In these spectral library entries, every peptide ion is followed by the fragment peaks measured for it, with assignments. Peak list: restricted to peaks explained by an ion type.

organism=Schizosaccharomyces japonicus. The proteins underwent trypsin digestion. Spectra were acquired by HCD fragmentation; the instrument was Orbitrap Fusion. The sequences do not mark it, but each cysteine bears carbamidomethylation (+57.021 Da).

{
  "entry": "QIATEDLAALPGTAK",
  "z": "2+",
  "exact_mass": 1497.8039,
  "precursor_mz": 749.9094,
  "mz": [214.154, 218.149, 224.139, 225.122, 242.149, 295.175, 296.159, 313.186, 319.198, 346.124, 376.218, 397.208, 417.158, 455.260, 473.271, 525.263, 526.254, 543.274, 586.355, 640.294, 641.283, 657.393, 728.430, 740.903, 753.381, 754.361, 824.409, 825.397, 841.510, 895.447, 896.437, 913.453, 956.537, 1008.533, 1085.580, 1186.627, 1239.660, 1257.665],
  "abundance": [31, 3, 5, 3, 11, 6, 5, 9, 3, 7, 2, 7, 5, 6, 100, 5, 4, 3, 22, 7, 13, 30, 46, 85, 4, 7, 7, 10, 22, 11, 4, 5, 36, 14, 23, 30, 4, 49],
  "annotation": ["a2", "y2", "b2-H2O", "b2-NH3", "b2", "b3-H2O", "b3-NH3", "b3", "y3", "TED internal", "y4", "b4-NH3", "ATED internal", "y5-H2O", "y5", "b5-H2O", "b5-NH3", "b5", "y6", "b6-H2O", "b6-NH3", "y7", "y8", "precursor-H2O++", "b7-H2O", "b7-NH3", "b8-H2O", "b8-NH3", "y9", "b9-H2O", "b9-NH3", "b9", "y10", "b10-H2O", "y11", "y12", "y13-H2O", "y13"]
}
Reliability: 0.99